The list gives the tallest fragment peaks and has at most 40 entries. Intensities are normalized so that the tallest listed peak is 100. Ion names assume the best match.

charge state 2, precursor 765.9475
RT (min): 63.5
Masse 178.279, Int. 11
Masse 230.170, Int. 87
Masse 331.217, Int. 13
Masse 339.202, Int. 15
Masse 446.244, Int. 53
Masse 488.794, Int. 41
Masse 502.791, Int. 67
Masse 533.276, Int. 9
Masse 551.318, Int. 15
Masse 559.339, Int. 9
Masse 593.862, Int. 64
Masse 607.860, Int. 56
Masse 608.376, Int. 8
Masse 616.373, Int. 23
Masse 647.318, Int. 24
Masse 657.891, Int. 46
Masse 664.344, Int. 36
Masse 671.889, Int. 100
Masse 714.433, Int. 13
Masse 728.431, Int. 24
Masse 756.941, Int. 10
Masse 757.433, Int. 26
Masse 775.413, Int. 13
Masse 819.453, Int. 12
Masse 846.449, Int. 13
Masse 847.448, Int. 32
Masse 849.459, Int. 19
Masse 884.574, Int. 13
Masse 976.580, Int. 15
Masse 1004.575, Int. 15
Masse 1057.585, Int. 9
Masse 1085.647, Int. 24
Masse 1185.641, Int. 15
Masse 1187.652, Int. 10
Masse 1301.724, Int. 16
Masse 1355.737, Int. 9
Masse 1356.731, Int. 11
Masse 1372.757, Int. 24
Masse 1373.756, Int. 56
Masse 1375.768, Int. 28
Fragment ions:
884.574 → y6
1085.647 → y8
331.217 → b1
446.244 → b2
533.276 → b3
647.318 → b4
1004.575 → b5
502.791 → b5 2+
551.318 → b6 2+
607.860 → b7 2+
671.889 → b8 2+
728.431 → b9 2+
976.580 → a5
756.941 → p-H2O 2+
757.433 → p-NH3 2+
339.202 → int(PLQ)
559.339 → int(SNK(+229.16))
230.170 → whole tag
Matches:
* (+229.16)-TDSNK(+229.16)PLQLG 99%
Chemical formula: C61[13C]8H117N15[15N]2O21 | Matched intensity: 53% | Bond coverage: 9 of 9 | Specificity: one end was not made by the enzyme | Residues the ladder does not order: none

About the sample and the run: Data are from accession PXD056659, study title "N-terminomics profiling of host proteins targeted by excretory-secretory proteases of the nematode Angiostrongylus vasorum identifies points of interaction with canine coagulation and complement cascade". The study's record names Canis lupus familiaris and Angiostrongylus vasorum. Sample details: material: plasma (citrate); health: healthy; tmt channels: Angiostrongylus vasorum ESP-treated and PBS control, 5 dogs each; extract: post-polymer N-terminal peptides (TAILS). The proteins had been digested by trypsin. Fragmentation by HCD; spectra measured on Orbitrap Fusion Lumos.